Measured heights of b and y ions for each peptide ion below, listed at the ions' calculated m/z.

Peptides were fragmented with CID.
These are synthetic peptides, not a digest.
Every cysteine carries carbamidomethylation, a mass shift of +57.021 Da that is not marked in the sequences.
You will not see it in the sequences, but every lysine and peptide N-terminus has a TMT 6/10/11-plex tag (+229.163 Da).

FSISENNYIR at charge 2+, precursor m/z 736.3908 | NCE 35
288.203	3	y2
377.239	40	b1
448.217	1	y7++
451.266	7	y3
464.271	48	b2
548.275	5	y9++
565.309	8	y4
577.355	49	b3
664.387	29	b4
679.352	76	y5
793.429	60	b5
808.395	16	y6
895.427	70	y7
907.472	26	b6
1008.511	34	y8
1021.515	52	b7
1095.543	100	y9
1184.578	46	b8
1297.663	43	b9

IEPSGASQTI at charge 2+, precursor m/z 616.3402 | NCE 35
233.150	33	y2
343.254	22	b1
361.208	6	y3
448.240	44	y4
472.297	72	b2
519.277	17	y5
569.350	6	b3
576.299	17	y6
656.382	11	b4
713.403	11	b5
760.384	61	y8
784.440	83	b6
871.472	22	b7
889.426	11	y9
999.531	100	b8

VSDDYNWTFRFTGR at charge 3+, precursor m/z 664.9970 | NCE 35
232.140	1	y2
318.682	1	y5++
329.239	6	b1
333.188	2	y3
392.217	1	y6++
416.271	3	b2
442.741	1	y7++
480.257	11	y4
531.298	29	b3
535.780	5	y8++
592.802	3	y9++
636.358	3	y5
646.325	74	b4
674.333	100	y10++
731.847	63	y11++
757.367	7	b10++
783.426	1	y6
789.360	3	y12++
809.388	12	b5
830.901	3	b11++
832.876	25	y13++
881.425	6	b12++
884.474	1	y7
909.936	21	b13++
923.431	22	b6
1109.510	2	b7
1210.558	1	b8

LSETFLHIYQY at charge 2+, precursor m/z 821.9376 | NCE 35
310.140	2	y2
343.254	1	b1
473.203	5	y3
529.298	79	b7++
542.777	2	y8++
559.329	2	b3
586.287	64	y4
660.377	4	b4
667.371	48	b9++
723.346	10	y5
731.401	100	b10++
807.445	9	b5
836.430	2	y6
920.529	45	b6
1057.588	22	b7
1084.546	1	y8
1170.672	27	b8
1300.621	1	y10
1333.735	7	b9

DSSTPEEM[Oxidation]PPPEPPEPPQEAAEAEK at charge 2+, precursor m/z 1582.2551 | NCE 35
519.261	2	b3
576.355	5	y3
620.309	11	b4
705.398	2	y4
776.435	3	y5
811.417	2	y13++
846.404	10	b6
847.472	7	y6
924.465	1	y15++
972.991	2	y16++
975.447	29	b7
976.515	8	y7
1021.518	6	y17++
1104.573	8	y8
1122.482	47	b8
1201.626	5	y9
1219.535	6	b9
1272.604	3	y21++
1298.679	70	y10
1316.588	1	b10
1410.160	6	y24++
1427.722	5	y11
1524.774	11	y12
1542.683	45	b12
1621.827	100	y13
1639.736	1	b13
1750.870	1	y14
1847.922	11	y15
1865.831	14	b15
1944.975	15	y16

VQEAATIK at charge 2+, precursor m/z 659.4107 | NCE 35
329.239	56	b1
331.226	2	y4++
376.276	82	y1
457.297	40	b2
489.360	39	y2
586.340	100	b3
590.407	54	y3
661.445	2	y4
728.414	42	b5
732.482	77	y5
829.462	39	b6
861.524	40	y6
942.546	23	b7
989.583	77	y7

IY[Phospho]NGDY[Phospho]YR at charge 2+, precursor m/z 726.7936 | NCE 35
338.182	9	y2
343.254	15	b1
348.623	1	y4++
377.134	6	y5++
555.670	3	y7++
581.212	99	y3
586.284	12	b2
696.239	38	y4
700.327	36	b3
753.260	17	y5
757.348	8	b4
867.303	14	y6
872.375	100	b5
1110.333	14	y7
1115.405	16	b6
1278.468	24	b7

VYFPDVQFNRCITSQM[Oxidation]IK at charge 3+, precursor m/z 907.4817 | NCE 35
329.239	12	b1
376.276	17	y1
489.360	4	y2
492.302	16	b2
613.326	2	y8++
636.395	4	y3
639.370	19	b3
748.398	10	y10++
764.454	2	y4
821.934	6	y11++
828.414	5	b11++
851.450	70	b5
884.956	5	b12++
885.963	7	y12++
935.480	100	b13++
950.518	7	b6
952.534	7	y6
978.996	7	b14++
993.011	1	y14++
1041.537	26	y15++
1043.025	9	b15++
1065.618	1	y7
1078.577	4	b7
1115.072	17	y16++
1116.543	14	b16++
1173.085	13	b17++
1196.603	42	y17++
1225.646	5	y8
1339.688	1	b9
1495.792	1	y10
1642.861	1	y11
1655.820	1	b11

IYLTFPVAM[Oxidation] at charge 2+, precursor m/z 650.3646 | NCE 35
237.090	14	y2
343.254	1	b1
433.212	92	y4
506.318	1	b2
580.280	11	y5
619.402	6	b3
681.328	3	y6
720.449	11	b4
794.412	1	y7
867.518	100	b5
957.475	1	y8
1063.639	32	b7
1134.676	25	b8